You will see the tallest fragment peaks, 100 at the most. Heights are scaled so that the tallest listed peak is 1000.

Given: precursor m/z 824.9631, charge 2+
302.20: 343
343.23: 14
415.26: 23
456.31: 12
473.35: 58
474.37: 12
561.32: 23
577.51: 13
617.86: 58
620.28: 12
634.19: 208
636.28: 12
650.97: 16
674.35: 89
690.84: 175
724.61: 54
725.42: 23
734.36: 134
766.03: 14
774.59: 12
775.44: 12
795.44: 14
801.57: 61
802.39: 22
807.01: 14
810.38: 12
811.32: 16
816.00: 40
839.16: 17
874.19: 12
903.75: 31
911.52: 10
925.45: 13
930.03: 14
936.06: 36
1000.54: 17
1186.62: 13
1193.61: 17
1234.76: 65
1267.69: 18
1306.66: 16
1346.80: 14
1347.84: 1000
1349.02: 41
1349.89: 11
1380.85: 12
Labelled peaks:
y2 +PW	302.20
y3 +I	415.26
b5	724.61
b11	1234.76
b12 +I	1347.84
parent-H2O++	816.00
b5 13C	725.42
b12 13C	1349.02
Possible peptides:
1. [TMT6plex]-LLGPNAGPDGLIPW: 85%
2. anything else: 15%
Formula: C75[13C]4H122N17[15N]O20 | Monoisotopic mass: 1647.9187 Da | Error: -4.3 ppm | Explained intensity: 56% | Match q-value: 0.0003

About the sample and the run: Source organism: Rattus norvegicus. The sample: strain: Han Wistar (RjHan:WI); time: 12 weeks on diet; diet: CDAA and CSAA animals mixed in one TMT plex. Digestion: trypsin. For these measurements the instrument was Orbitrap Fusion Lumos and fragmentation was done by CID. The fragment scans are low resolution (about ±0.5 m/z).